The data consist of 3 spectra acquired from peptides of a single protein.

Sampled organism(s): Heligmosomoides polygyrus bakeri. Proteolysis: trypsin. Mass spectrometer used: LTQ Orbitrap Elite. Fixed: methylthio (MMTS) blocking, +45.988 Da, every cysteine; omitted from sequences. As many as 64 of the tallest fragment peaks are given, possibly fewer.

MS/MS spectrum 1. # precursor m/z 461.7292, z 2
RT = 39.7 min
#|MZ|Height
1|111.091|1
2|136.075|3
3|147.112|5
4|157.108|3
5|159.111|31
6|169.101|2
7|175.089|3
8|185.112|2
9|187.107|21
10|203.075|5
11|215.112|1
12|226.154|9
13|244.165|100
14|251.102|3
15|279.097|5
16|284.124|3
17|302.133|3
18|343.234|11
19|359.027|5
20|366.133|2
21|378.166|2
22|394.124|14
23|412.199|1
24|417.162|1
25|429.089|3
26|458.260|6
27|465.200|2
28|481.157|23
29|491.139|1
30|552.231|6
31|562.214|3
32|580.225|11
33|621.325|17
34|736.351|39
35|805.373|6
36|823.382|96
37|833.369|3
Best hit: VSDYDVPK - 99%
Peak identities: 244.165 y2, 823.382 y7, 736.351 y6, 159.111 a2, 481.157 internal-SDYD, 187.107 b2, 621.325 y5, 394.124 internal-DYD, 343.234 y3, 580.225 b5, 226.154 y2-H2O, 458.260 y4, 552.231 a5, 805.373 y7-H2O, 147.112 y1, 279.097 internal-DY, 302.133 b3, 284.124 b3-H2O, 251.102 internal-DY-CO, 136.075 Y immonium, 562.214 b5-H2O, 465.200 b4, 378.166 internal-YDV, 412.199 y7^2+

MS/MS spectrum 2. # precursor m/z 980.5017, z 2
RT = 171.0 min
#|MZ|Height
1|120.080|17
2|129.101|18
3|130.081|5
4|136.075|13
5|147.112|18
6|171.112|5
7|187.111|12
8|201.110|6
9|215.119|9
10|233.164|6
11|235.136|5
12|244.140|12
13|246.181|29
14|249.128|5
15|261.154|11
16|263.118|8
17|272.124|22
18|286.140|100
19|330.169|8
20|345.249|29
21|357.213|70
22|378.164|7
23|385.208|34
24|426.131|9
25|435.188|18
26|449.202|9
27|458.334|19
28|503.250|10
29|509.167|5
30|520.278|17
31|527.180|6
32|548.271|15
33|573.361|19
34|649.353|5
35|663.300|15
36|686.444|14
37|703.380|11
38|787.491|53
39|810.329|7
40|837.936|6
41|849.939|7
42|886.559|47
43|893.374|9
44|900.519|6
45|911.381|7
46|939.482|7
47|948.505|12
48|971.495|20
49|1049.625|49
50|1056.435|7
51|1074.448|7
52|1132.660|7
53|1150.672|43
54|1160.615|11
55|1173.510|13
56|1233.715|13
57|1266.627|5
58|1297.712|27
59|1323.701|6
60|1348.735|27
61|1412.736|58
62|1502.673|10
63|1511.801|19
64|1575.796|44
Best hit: IGDVYDM[+15.9949]TYVTLDIVVK - 99%
Peak identities: 286.140 b3, 357.213 a4, 1412.736 y12, 787.491 y7, 1049.625 y9, 886.559 y8, 1575.796 y13, 1150.672 y10, 385.208 b4, 246.181 y2, 345.249 y3, 1297.712 y11, 1348.735 y12-CH4SO, 272.124 internal-GDV, 971.495 p-H2O^2+, 573.361 y5, 1511.801 y13-CH4SO, 458.334 y4, 147.112 y1, 129.101 y1-H2O, 435.188 internal-GDVY, 520.278 a5, 548.271 b5, 663.300 b6, 686.444 y6, 1233.715 y11-CH4SO, 136.075 Y immonium, 1173.510 b10, 948.505 p-CH4SO^2+, 1502.673 b13, 893.374 b8-H2O, 426.131 internal-YDM[+15.9949], 911.381 b8, 1056.435 b9-H2O, 378.164 internal-DVY, 1074.448 b9, 810.329 b7, 1132.660 y10-H2O, 837.936 y14^2+, 527.180 internal-YDM[+15.9949]T, 171.112 b2, 649.353 y11^2+

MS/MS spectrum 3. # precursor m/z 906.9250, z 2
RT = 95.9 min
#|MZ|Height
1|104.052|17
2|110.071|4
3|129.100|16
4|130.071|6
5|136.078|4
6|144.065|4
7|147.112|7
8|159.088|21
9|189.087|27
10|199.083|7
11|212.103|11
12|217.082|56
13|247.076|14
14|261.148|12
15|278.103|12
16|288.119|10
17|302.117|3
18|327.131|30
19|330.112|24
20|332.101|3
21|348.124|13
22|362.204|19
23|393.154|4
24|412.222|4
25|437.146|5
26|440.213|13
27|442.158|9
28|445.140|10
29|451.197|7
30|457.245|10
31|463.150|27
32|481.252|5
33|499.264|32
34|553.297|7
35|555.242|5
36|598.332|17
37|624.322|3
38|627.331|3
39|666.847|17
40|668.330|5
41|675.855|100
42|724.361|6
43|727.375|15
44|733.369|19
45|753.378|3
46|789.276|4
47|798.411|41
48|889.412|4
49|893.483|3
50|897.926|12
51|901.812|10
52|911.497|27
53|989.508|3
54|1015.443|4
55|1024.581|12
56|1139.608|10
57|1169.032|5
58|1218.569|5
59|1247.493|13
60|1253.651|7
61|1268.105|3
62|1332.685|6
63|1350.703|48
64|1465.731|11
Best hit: DTMDPNDLLAEVHTNK - 99%
Peak identities: 675.855 y12^2+, 217.082 b2, 1350.703 y12, 798.411 y7, 499.264 y4, 327.131 internal-DPN, 911.497 y8, 189.087 a2, 463.150 b4, 330.112 b3-H2O, 733.369 y13^2+, 362.204 y3, 104.052 M immonium, 666.847 y12-H2O^2+, 598.332 y5, 727.375 y6, 247.076 internal-MD, 348.124 b3, 440.213 internal-PNDL, 1024.581 y9, 897.926 p-H2O^2+, 212.103 internal-PN, 1465.731 y13, 1139.608 y10, 445.140 b4-H2O, 442.158 internal-DPND, 1253.651 y11, 147.112 y1, 553.297 internal-PNDLL, 724.361 y13-H2O^2+, 1332.685 y12-H2O, 481.252 y4-H2O, 789.276 b7, 1015.443 b9, 110.071 H immonium, 627.331 y11^2+, 893.483 y8-H2O

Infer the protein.
Transthyretin-like family protein (HPBE_LOCUS9297, A0A183FP05).

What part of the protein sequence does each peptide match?
DTMDPNDLLAEVHTNK (48-63), VSDYDVPK (98-105), IGDVYDMTYVTLDIVVK (108-124).

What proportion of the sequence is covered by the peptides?
A total of 41 of 130 residues (32%).